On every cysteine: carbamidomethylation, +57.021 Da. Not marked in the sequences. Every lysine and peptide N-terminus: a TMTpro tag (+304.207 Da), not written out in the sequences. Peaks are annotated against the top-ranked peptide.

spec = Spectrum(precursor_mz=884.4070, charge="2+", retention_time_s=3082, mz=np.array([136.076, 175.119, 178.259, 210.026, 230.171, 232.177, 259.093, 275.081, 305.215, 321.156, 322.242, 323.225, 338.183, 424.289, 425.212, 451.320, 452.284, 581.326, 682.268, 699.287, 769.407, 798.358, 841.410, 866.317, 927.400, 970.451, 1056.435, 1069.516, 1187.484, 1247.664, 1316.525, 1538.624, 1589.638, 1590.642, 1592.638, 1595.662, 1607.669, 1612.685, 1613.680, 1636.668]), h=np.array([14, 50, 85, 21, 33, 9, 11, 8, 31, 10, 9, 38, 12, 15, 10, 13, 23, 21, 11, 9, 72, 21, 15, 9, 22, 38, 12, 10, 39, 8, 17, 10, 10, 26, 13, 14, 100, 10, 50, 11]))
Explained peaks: 175.119: y1 +R, 338.183: y2 +Y, 425.212: y3 +S, 699.287: y5 +NC, 798.358: y6 +V, 927.400: y7 +E, 1056.435: y8 +E, 1187.484: y9 +M, 1316.525: y10 +E, 452.284: b1 +F, 581.326: b2 +E, 841.410: b4 +ME, 970.451: b5 +E, 1069.516: b6 +V, 321.156: y2-NH3, 682.268: y5-NH3, 424.289: a1, 136.076: immonium Y, 305.215: cleaved tag
What it could be:
  FEMEEVNCSYR - confident, 99%
Modifications: only the fixed ones
Chemical formula: C69[13C]7H115N17[15N]2O25S2
Monoisotopic mass: 1766.7928 Da
Error: +3.7 ppm
Share of listed intensity explained: 40%
Bond coverage: 9 of 10
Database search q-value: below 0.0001
Protein match: Isoform 3 of Titin (Ttn, A2ASS6-3)
Residues: 4161-4171
Precursor neutral mass: 1766.799 Da
Order taken from the database: N7-C8

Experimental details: The sample was taken from Mus musculus. Digestion of the proteins employed trypsin. Instrument: Orbitrap Fusion Lumos, HCD.